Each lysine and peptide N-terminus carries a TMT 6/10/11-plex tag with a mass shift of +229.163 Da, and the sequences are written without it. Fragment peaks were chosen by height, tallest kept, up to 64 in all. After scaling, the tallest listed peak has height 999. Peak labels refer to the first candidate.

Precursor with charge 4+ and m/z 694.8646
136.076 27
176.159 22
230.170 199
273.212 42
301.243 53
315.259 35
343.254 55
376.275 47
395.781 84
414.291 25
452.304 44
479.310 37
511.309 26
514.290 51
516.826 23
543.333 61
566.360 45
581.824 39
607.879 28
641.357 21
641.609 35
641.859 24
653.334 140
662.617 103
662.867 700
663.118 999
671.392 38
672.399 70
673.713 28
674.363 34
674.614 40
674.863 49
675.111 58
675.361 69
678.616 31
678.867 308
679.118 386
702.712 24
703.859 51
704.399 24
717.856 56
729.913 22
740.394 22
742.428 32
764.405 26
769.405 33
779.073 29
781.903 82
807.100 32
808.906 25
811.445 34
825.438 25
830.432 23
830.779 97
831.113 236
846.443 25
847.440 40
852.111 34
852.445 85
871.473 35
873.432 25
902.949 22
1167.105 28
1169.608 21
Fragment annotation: {"376.275": "y1 +K", "343.254": "b1 +L", "414.291": "b2 +A", "543.333": "b3 +E", "671.392": "b4 +Q", "742.428": "b5 +A", "871.473": "b6 +E", "514.290": "b7^2 +R", "653.334": "b9^2 +YD", "717.856": "b10^2 +E", "662.867": "y7-H2O^2", "315.259": "a1", "678.867": "prec-CH4SO^4", "136.076": "immonium Y", "230.170": "intact tag", "679.118": "prec-CH4SO^4 13C"}
First choice: LAEQAERYDEM(ox)VESM(ox)KK 99%
Modifications: oxidation on M11 and oxidation on M15 | Formula: C110[13C]12H201N26[15N]3O39S2 | Calculated mass: 2775.4392 Da | Error: -3.5 ppm | Intensity explained: 42% | Bond coverage: 10 of 16 | Observed mass: 2775.429 Da

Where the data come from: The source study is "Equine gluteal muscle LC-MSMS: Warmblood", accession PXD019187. Sample origin: Equus caballus. Recorded for this sample: strain: Warmblood; material: gluteus medius muscle; mixed groups: myofibrillar myopathy and control horses in one TMT10 set; extract: RIPA buffer protein extract, tryptic peptides. Proteins were digested with trypsin. The instrument in this experiment was Q Exactive HF.